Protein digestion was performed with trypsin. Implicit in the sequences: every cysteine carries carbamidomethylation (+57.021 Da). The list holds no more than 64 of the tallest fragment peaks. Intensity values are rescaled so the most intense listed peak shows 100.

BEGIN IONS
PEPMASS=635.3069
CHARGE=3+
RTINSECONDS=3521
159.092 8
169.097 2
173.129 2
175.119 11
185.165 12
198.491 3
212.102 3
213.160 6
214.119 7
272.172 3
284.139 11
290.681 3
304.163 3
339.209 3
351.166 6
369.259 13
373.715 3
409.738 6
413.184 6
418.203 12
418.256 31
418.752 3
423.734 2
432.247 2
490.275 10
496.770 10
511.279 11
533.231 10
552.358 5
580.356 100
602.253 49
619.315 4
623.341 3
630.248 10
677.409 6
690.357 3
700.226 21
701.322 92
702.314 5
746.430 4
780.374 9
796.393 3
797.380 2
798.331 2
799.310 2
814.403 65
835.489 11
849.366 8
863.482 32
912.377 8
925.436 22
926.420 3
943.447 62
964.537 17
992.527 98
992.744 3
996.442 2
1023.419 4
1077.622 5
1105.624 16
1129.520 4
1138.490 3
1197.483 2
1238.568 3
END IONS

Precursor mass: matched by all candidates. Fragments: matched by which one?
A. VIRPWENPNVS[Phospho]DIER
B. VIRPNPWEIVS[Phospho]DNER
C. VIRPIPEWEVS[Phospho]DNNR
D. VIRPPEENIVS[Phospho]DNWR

The answer is VIRPNPWEIVS[Phospho]DNER, option B.

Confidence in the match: 99%
Matched peaks: y1 = 175.12, y2 = 304.16, y3 = 418.20, y4 = 533.23, y5 = 700.23, y6 = 799.31, y7 = 912.38, b2 = 213.16, b3 = 369.26, b5 = 580.36, b5^2+ = 290.68, b6 = 677.41, b6^2+ = 339.21, b7 = 863.48, b7^2+ = 432.25, b8 = 992.53, b8^2+ = 496.77, b9 = 1105.62, y5-H3PO4 = 602.25, y6-H3PO4 = 701.32, y6-H3PO4^2+ = 351.17, y7-H3PO4 = 814.40, y8-H3PO4 = 943.45, y8-H2O = 1023.42, y9-H3PO4 = 1129.52, y13-H3PO4^2+ = 797.38, b7-NH3^2+ = 423.73, a2 = 185.17, a5 = 552.36, a7 = 835.49, a8 = 964.54, a9 = 1077.62, internal PN = 212.10, internal PW = 284.14, internal PWE = 413.18, imm W = 159.09